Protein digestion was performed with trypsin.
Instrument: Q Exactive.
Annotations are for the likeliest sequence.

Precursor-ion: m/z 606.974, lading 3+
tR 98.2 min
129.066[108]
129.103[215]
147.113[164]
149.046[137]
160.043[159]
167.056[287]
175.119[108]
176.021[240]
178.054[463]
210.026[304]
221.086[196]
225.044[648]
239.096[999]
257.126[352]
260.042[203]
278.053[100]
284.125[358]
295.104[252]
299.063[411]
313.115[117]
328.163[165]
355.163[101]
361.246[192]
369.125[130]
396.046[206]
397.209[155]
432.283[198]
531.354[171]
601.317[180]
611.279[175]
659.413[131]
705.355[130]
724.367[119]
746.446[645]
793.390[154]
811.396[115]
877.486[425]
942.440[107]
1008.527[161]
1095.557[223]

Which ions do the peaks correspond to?
y1 = 147.113; y3 = 361.246; y4 = 432.283; y5 = 531.354; y6 = 659.413; y7 = 746.446; y8 = 877.486; y9 = 1008.527; y10 = 1095.557; b2 = 129.066; b3 = 257.126; b4 = 328.163; b7 = 611.279; b8 = 724.367; b9 = 811.396; b10 = 942.440; y1-H2O = 129.103; b9-H2O = 793.390; internal PAD = 284.125; internal APAD = 355.163; internal PADI = 397.209

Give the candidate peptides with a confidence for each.
* AGQAPADISMMSQVATLK (confidence 99%)

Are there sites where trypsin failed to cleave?
No.

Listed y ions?
y1, y3, y4, y5, y6, y7, y8, y9 and y10.

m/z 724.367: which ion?
The ion at m/z 724.367 is b8, corresponding to the first 8 residues (AGQAPADI), charge 1+.

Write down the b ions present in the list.
b2, b3, b4, b7, b8, b9 and b10.